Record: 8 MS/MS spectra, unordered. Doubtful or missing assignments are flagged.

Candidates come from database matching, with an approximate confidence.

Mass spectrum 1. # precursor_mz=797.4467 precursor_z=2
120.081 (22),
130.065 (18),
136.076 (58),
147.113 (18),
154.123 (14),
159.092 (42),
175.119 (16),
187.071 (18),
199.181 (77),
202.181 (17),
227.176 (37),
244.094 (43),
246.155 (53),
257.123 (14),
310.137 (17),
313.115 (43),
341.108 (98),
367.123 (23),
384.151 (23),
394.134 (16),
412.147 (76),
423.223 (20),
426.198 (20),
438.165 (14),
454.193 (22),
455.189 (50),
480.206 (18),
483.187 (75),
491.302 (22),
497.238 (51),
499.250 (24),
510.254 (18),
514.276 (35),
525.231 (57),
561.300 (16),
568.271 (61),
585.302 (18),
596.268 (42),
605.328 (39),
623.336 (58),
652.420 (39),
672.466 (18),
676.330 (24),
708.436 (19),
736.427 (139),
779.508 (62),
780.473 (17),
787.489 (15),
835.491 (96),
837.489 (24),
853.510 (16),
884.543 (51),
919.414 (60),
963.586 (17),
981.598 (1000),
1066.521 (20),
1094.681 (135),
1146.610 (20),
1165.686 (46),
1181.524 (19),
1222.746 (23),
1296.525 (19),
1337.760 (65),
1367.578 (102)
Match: AANN[Deamidated]GALPPDLSLIVK, 0.90
Fragment annotation:
120.081 (22) (unassigned),
130.065 (18) (unassigned),
136.076 (58) (unassigned),
147.113 (18) (y1),
154.123 (14) (unassigned),
159.092 (42) (unassigned),
175.119 (16) (unassigned),
187.071 (18) (unassigned),
199.181 (77) (int LI-CO),
202.181 (17) (unassigned),
227.176 (37) (int LI),
244.094 (43) (int N[Deamidated]GA),
246.155 (53) (unassigned),
257.123 (14) (b3),
310.137 (17) (int PPD),
313.115 (43) (unassigned),
341.108 (98) (unassigned),
367.123 (23) (unassigned),
384.151 (23) (unassigned),
394.134 (16) (unassigned),
412.147 (76) (b5-NH3),
423.223 (20) (int LPPD),
426.198 (20) (unassigned),
438.165 (14) (unassigned),
454.193 (22) (unassigned),
455.189 (50) (unassigned),
480.206 (18) (unassigned),
483.187 (75) (b6-NH3),
491.302 (22) (y9(2+)),
497.238 (51) (unassigned),
499.250 (24) (unassigned),
510.254 (18) (int PPDLS),
514.276 (35) (unassigned),
525.231 (57) (unassigned),
561.300 (16) (unassigned),
568.271 (61) (unassigned),
585.302 (18) (unassigned),
596.268 (42) (b7-NH3),
605.328 (39) (unassigned),
623.336 (58) (int PPDLSL),
652.420 (39) (unassigned),
672.466 (18) (y6),
676.330 (24) (unassigned),
708.436 (19) (unassigned),
736.427 (139) (unassigned),
779.508 (62) (unassigned),
780.473 (17) (unassigned),
787.489 (15) (y7),
835.491 (96) (unassigned),
837.489 (24) (unassigned),
853.510 (16) (unassigned),
884.543 (51) (y8),
919.414 (60) (unassigned),
963.586 (17) (y9-H2O),
981.598 (1000) (y9),
1066.521 (20) (unassigned),
1094.681 (135) (y10),
1146.610 (20) (unassigned),
1165.686 (46) (unassigned),
1181.524 (19) (unassigned),
1222.746 (23) (y12),
1296.525 (19) (unassigned),
1337.760 (65) (y13),
1367.578 (102) (unassigned)

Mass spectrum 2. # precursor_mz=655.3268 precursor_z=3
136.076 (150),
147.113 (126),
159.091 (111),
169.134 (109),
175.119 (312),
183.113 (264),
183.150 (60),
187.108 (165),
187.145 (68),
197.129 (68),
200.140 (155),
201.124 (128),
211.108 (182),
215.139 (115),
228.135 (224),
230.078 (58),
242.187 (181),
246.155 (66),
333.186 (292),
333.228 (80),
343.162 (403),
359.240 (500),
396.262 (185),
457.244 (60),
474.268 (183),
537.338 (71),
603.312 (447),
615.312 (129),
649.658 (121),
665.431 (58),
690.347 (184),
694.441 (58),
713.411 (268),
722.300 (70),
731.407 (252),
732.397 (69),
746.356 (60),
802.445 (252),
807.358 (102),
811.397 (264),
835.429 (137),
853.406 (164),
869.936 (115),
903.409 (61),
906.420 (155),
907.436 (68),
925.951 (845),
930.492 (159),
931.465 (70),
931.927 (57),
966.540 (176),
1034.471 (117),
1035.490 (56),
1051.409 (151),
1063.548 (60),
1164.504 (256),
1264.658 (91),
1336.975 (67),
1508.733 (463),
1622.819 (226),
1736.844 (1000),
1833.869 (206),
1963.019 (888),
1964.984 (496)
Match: LNDLEDALQQAKEDLAR with a sodium ion in place of a proton (+21.982 Da); the site is not settled, 0.90
Fragment annotation:
136.076 (150) (unassigned),
147.113 (126) (unassigned),
159.091 (111) (unassigned),
169.134 (109) (unassigned),
175.119 (312) (y1),
183.113 (264) (unassigned),
183.150 (60) (unassigned),
187.108 (165) (unassigned),
187.145 (68) (unassigned),
197.129 (68) (unassigned),
200.140 (155) (a2),
201.124 (128) (unassigned),
211.108 (182) (b2-NH3),
215.139 (115) (unassigned),
228.135 (224) (b2),
230.078 (58) (int ND),
242.187 (181) (unassigned),
246.155 (66) (y2),
333.186 (292) (unassigned),
333.228 (80) (unassigned),
343.162 (403) (b3),
359.240 (500) (y3),
396.262 (185) (unassigned),
457.244 (60) (y4-NH3),
474.268 (183) (y4),
537.338 (71) (unassigned),
603.312 (447) (y5),
615.312 (129) (unassigned),
649.658 (121) (precursor-NH3(3+)),
665.431 (58) (unassigned),
690.347 (184) (y12(2+)),
694.441 (58) (unassigned),
713.411 (268) (unassigned),
722.300 (70) (b6),
731.407 (252) (y6),
732.397 (69) (unassigned),
746.356 (60) (y13-NH3(2+)),
802.445 (252) (y7),
807.358 (102) (unassigned),
811.397 (264) (unassigned),
835.429 (137) (unassigned),
853.406 (164) (unassigned),
869.936 (115) (unassigned),
903.409 (61) (unassigned),
906.420 (155) (b8),
907.436 (68) (unassigned),
925.951 (845) (y16(2+)),
930.492 (159) (y8),
931.465 (70) (unassigned),
931.927 (57) (unassigned),
966.540 (176) (unassigned),
1034.471 (117) (b9),
1035.490 (56) (unassigned),
1051.409 (151) (unassigned),
1063.548 (60) (unassigned),
1164.504 (256) (unassigned),
1264.658 (91) (unassigned),
1336.975 (67) (unassigned),
1508.733 (463) (y13),
1622.819 (226) (unassigned),
1736.844 (1000) (y15),
1833.869 (206) (y16-NH3),
1963.019 (888) (unassigned),
1964.984 (496) (unassigned)

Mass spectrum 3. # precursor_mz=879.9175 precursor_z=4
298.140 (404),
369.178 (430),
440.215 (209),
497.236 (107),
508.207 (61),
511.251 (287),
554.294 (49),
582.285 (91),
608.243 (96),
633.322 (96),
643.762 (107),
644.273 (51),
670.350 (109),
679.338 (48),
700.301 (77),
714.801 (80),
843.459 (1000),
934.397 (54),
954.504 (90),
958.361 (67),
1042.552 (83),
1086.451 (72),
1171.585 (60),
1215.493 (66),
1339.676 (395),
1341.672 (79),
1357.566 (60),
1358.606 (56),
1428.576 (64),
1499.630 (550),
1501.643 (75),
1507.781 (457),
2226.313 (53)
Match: N[Deamidated]GRDGAQEEGAEAAAAPAEAAAPAPAEAQPLGDVTNK, 0.75; something else, 0.25
Fragment annotation:
298.140 (404) (int PAE),
369.178 (430) (int APAE),
440.215 (209) (int PAEAA),
497.236 (107) (int PAEAQ),
508.207 (61) (b10(2+)),
511.251 (287) (int PAEAAA),
554.294 (49) (unassigned),
582.285 (91) (unassigned),
608.243 (96) (b12(2+)),
633.322 (96) (y6),
643.762 (107) (b13(2+)),
644.273 (51) (unassigned),
670.350 (109) (y13(2+)),
679.338 (48) (unassigned),
700.301 (77) (b7),
714.801 (80) (b15(2+)),
843.459 (1000) (y8),
934.397 (54) (b20(2+)),
954.504 (90) (y9-NH3),
958.361 (67) (unassigned),
1042.552 (83) (y10),
1086.451 (72) (b11),
1171.585 (60) (y11),
1215.493 (66) (b12),
1339.676 (395) (y13),
1341.672 (79) (unassigned),
1357.566 (60) (b14),
1358.606 (56) (unassigned),
1428.576 (64) (b15),
1499.630 (550) (b16),
1501.643 (75) (unassigned),
1507.781 (457) (y15),
2226.313 (53) (unassigned)

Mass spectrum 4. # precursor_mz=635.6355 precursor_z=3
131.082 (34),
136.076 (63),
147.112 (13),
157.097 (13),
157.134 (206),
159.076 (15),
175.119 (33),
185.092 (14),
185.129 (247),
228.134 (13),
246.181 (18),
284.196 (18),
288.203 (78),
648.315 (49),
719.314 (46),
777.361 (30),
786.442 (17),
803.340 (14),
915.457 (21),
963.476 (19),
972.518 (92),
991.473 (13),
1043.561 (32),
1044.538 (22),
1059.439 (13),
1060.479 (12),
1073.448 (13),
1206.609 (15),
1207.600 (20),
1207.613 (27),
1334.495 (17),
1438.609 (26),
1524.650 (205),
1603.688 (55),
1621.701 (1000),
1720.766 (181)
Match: unknown

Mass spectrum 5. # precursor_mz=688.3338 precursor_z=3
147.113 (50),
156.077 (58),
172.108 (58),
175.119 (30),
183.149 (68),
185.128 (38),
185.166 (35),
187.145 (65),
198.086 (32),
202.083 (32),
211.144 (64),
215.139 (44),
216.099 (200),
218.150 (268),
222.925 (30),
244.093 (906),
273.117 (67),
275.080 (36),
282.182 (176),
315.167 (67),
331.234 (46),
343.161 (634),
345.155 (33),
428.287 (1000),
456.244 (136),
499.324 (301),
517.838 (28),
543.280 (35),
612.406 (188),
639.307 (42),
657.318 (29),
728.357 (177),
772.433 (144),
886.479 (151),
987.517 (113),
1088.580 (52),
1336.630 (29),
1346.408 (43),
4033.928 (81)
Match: [Carbamidomethyl]-ADVISNASC[Carbamidomethyl]TTNC[Carbamidomethyl]LAPLAK, 0.75; something else, 0.25
Fragment annotation:
147.113 (50) (y1),
156.077 (58) (unassigned),
172.108 (58) (unassigned),
175.119 (30) (unassigned),
183.149 (68) (int PL-CO),
185.128 (38) (int LA),
185.166 (35) (unassigned),
187.145 (65) (unassigned),
198.086 (32) (unassigned),
202.083 (32) (int SN),
211.144 (64) (int PL),
215.139 (44) (unassigned),
216.099 (200) (a2),
218.150 (268) (y2),
222.925 (30) (unassigned),
244.093 (906) (b2),
273.117 (67) (int SNA),
275.080 (36) (int NC[Carbamidomethyl]),
282.182 (176) (int LAP),
315.167 (67) (a3),
331.234 (46) (y3),
343.161 (634) (b3),
345.155 (33) (unassigned),
428.287 (1000) (y4),
456.244 (136) (b4),
499.324 (301) (y5),
517.838 (28) (unassigned),
543.280 (35) (b5),
612.406 (188) (y6),
639.307 (42) (b6-H2O),
657.318 (29) (b6),
728.357 (177) (b7),
772.433 (144) (y7),
886.479 (151) (y8),
987.517 (113) (y9),
1088.580 (52) (y10),
1336.630 (29) (unassigned),
1346.408 (43) (unassigned),
4033.928 (81) (unassigned)

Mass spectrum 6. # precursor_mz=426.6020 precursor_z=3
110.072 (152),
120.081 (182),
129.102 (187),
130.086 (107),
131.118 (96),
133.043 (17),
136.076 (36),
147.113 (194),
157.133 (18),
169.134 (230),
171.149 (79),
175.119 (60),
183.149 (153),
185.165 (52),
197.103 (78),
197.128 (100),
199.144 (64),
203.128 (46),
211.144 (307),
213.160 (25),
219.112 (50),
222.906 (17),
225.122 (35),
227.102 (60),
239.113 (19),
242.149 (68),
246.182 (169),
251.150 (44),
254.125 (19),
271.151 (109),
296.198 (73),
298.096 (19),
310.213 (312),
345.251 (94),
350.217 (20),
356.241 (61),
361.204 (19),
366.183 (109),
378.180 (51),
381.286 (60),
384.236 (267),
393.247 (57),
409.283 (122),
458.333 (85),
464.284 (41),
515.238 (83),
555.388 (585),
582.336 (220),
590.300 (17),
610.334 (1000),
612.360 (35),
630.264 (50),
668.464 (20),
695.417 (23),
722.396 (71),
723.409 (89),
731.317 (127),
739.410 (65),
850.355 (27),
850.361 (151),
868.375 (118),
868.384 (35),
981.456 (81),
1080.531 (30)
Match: [Carbamidomethyl]-GRIPEIPLVVK, 0.70; something else, 0.30
Fragment annotation:
110.072 (152) (unassigned),
120.081 (182) (unassigned),
129.102 (187) (y1-H2O),
130.086 (107) (y1-NH3),
131.118 (96) (unassigned),
133.043 (17) (unassigned),
136.076 (36) (unassigned),
147.113 (194) (y1),
157.133 (18) (unassigned),
169.134 (230) (unassigned),
171.149 (79) (int VV-CO),
175.119 (60) (unassigned),
183.149 (153) (int IP-CO),
185.165 (52) (int LV-CO),
197.103 (78) (unassigned),
197.128 (100) (unassigned),
199.144 (64) (int VV),
203.128 (46) (unassigned),
211.144 (307) (int IP),
213.160 (25) (int LV),
219.112 (50) (unassigned),
222.906 (17) (unassigned),
225.122 (35) (unassigned),
227.102 (60) (int PE),
239.113 (19) (unassigned),
242.149 (68) (unassigned),
246.182 (169) (y2),
251.150 (44) (unassigned),
254.125 (19) (b2-NH3),
271.151 (109) (b2),
296.198 (73) (unassigned),
298.096 (19) (unassigned),
310.213 (312) (int PLV),
345.251 (94) (y3),
350.217 (20) (unassigned),
356.241 (61) (a3),
361.204 (19) (unassigned),
366.183 (109) (unassigned),
378.180 (51) (unassigned),
381.286 (60) (unassigned),
384.236 (267) (b3),
393.247 (57) (unassigned),
409.283 (122) (int PLVV),
458.333 (85) (y4),
464.284 (41) (unassigned),
515.238 (83) (unassigned),
555.388 (585) (y5),
582.336 (220) (a5),
590.300 (17) (unassigned),
610.334 (1000) (b5),
612.360 (35) (unassigned),
630.264 (50) (unassigned),
668.464 (20) (y6),
695.417 (23) (a6),
722.396 (71) (unassigned),
723.409 (89) (b6),
731.317 (127) (unassigned),
739.410 (65) (unassigned),
850.355 (27) (unassigned),
850.361 (151) (unassigned),
868.375 (118) (unassigned),
868.384 (35) (unassigned),
981.456 (81) (unassigned),
1080.531 (30) (unassigned)

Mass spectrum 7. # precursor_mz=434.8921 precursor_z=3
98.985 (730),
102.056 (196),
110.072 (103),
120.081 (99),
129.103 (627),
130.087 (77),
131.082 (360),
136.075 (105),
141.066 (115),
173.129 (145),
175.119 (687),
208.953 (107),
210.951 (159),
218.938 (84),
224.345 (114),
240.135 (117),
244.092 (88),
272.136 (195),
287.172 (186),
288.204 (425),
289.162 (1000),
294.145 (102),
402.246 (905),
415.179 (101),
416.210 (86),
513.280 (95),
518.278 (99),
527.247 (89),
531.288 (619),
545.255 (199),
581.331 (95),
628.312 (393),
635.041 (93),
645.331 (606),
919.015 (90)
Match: [Carbamidomethyl]-TKEEINELNR, 0.60; TK[Carbamidomethyl]EEINELNR, 0.15; something else, 0.25
Positional isomers that this scan does not fully resolve.
Fragment annotation (best match):
98.985 (730) (unassigned),
102.056 (196) (E immonium),
110.072 (103) (unassigned),
120.081 (99) (unassigned),
129.103 (627) (unassigned),
130.087 (77) (unassigned),
131.082 (360) (a1),
136.075 (105) (unassigned),
141.066 (115) (unassigned),
173.129 (145) (unassigned),
175.119 (687) (y1),
208.953 (107) (unassigned),
210.951 (159) (unassigned),
218.938 (84) (unassigned),
224.345 (114) (unassigned),
240.135 (117) (unassigned),
244.092 (88) (int NE),
272.136 (195) (y2-NH3),
287.172 (186) (b2),
288.204 (425) (unassigned),
289.162 (1000) (y2),
294.145 (102) (unassigned),
402.246 (905) (y3),
415.179 (101) (unassigned),
416.210 (86) (b3),
513.280 (95) (y4-H2O),
518.278 (99) (unassigned),
527.247 (89) (b4-H2O),
531.288 (619) (y4),
545.255 (199) (b4),
581.331 (95) (unassigned),
628.312 (393) (unassigned),
635.041 (93) (unassigned),
645.331 (606) (y5),
919.015 (90) (unassigned)

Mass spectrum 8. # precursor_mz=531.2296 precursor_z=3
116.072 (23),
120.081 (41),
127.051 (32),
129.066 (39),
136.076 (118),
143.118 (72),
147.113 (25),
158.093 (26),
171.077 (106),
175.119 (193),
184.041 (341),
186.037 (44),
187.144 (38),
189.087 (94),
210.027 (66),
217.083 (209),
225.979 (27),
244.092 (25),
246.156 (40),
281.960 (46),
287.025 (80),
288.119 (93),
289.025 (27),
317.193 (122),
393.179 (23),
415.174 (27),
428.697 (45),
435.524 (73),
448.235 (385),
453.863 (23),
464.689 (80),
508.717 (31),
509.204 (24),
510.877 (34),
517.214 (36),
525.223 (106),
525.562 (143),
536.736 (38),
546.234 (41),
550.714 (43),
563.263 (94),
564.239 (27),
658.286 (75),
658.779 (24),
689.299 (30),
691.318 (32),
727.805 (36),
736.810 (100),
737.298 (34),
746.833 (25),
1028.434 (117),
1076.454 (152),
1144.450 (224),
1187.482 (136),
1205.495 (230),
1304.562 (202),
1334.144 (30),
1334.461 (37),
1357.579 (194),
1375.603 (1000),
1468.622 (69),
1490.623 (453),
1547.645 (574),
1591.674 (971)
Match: TDAVEALYQDMAAR plus a calcium ion in place of two protons (+37.947 Da), site not determined, 0.90
Fragment annotation:
116.072 (23) (unassigned),
120.081 (41) (unassigned),
127.051 (32) (unassigned),
129.066 (39) (unassigned),
136.076 (118) (Y immonium),
143.118 (72) (unassigned),
147.113 (25) (unassigned),
158.093 (26) (y1-NH3),
171.077 (106) (unassigned),
175.119 (193) (y1),
184.041 (341) (unassigned),
186.037 (44) (unassigned),
187.144 (38) (unassigned),
189.087 (94) (a2),
210.027 (66) (unassigned),
217.083 (209) (b2),
225.979 (27) (unassigned),
244.092 (25) (int QD),
246.156 (40) (y2),
281.960 (46) (unassigned),
287.025 (80) (unassigned),
288.119 (93) (b3),
289.025 (27) (unassigned),
317.193 (122) (y3),
393.179 (23) (unassigned),
415.174 (27) (unassigned),
428.697 (45) (unassigned),
435.524 (73) (y11(3+)),
448.235 (385) (y4),
453.863 (23) (unassigned),
464.689 (80) (unassigned),
508.717 (31) (unassigned),
509.204 (24) (unassigned),
510.877 (34) (unassigned),
517.214 (36) (unassigned),
525.223 (106) (precursor-H2O(3+)),
525.562 (143) (unassigned),
536.736 (38) (unassigned),
546.234 (41) (y5-NH3),
550.714 (43) (unassigned),
563.263 (94) (y5),
564.239 (27) (unassigned),
658.286 (75) (unassigned),
658.779 (24) (unassigned),
689.299 (30) (unassigned),
691.318 (32) (y6),
727.805 (36) (unassigned),
736.810 (100) (y13-H2O(2+)),
737.298 (34) (y13-NH3(2+)),
746.833 (25) (unassigned),
1028.434 (117) (unassigned),
1076.454 (152) (unassigned),
1144.450 (224) (b10),
1187.482 (136) (y10-H2O),
1205.495 (230) (y10),
1304.562 (202) (y11),
1334.144 (30) (unassigned),
1334.461 (37) (unassigned),
1357.579 (194) (y12-H2O),
1375.603 (1000) (y12),
1468.622 (69) (unassigned),
1490.623 (453) (y13),
1547.645 (574) (unassigned),
1591.674 (971) (precursor)

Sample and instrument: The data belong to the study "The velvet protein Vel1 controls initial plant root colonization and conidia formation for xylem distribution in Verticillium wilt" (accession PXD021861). The sample material stems from Verticillium dahliae JR2. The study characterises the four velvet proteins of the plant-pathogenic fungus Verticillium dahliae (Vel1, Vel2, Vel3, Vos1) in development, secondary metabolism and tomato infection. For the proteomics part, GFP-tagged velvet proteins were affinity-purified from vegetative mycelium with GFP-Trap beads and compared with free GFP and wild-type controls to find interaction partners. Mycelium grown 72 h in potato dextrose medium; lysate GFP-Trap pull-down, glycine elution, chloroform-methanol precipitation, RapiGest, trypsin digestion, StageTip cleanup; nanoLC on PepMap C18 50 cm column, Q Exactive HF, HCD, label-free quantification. Proteins were cut into peptides with trypsin. Measurements were performed with Q Exactive HF as the instrument. Charge deconvolution was applied to those fragments whose charge was readable.